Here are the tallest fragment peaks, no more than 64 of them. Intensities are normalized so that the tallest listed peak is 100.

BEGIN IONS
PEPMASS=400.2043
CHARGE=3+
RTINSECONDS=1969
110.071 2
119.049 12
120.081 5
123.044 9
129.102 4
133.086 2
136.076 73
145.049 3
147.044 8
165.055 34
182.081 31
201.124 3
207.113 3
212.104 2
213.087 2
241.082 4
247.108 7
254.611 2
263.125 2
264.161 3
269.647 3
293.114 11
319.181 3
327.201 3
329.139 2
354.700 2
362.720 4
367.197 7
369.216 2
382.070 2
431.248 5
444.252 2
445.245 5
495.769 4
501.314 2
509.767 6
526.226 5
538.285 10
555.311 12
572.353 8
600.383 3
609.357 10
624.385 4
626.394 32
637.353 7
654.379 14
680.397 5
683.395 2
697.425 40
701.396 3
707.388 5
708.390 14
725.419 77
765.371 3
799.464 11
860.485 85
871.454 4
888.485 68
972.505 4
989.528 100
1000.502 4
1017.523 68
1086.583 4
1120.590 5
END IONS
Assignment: RRQNVAYEY
Estimated confidence: confident, 99%
Formula: C52H79N17O16 | Calculated mass: 1197.5891 Da | Error: +1.7 ppm | Cleavages seen: 5 of 8 | Protein match: Ras GTPase-activating-like protein IQGAP1 (IQGAP1, P46940) | Position in protein: 35-43 | Species: Homo sapiens | Neutral mass: 1197.591 Da | Residues whose order the peaks leave open: R1-N4
Interpreted peaks: 989.53 a8+, 860.49 a7+, 725.42 b6+, 136.08 Imm-Y, 1017.52 b8+, 888.49 b7+, 697.43 a6+, 182.08 y1+, 708.39 b6-NH3+, 654.38 b5+, 555.31 b4+, 293.11 y2-H2O+, 538.29 b4-NH3+, 637.35 b5-NH3+, 871.45 b7-NH3+, 1000.50 b8-NH3+, 319.18 b5-NH3++, 269.65 b4-NH3++, 354.70 b6-NH3++

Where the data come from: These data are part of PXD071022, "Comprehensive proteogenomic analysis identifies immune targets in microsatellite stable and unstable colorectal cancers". This one is from Homo sapiens. Recorded for this sample: material: primary tumor tissue (large intestine); clinical group: mucinous adenocarcinoma; extract: HLA class I peptides (W6/32 immunoprecipitation). Note that the peptides were measured with no protease digestion. The mass spectrometer was Orbitrap Ascend.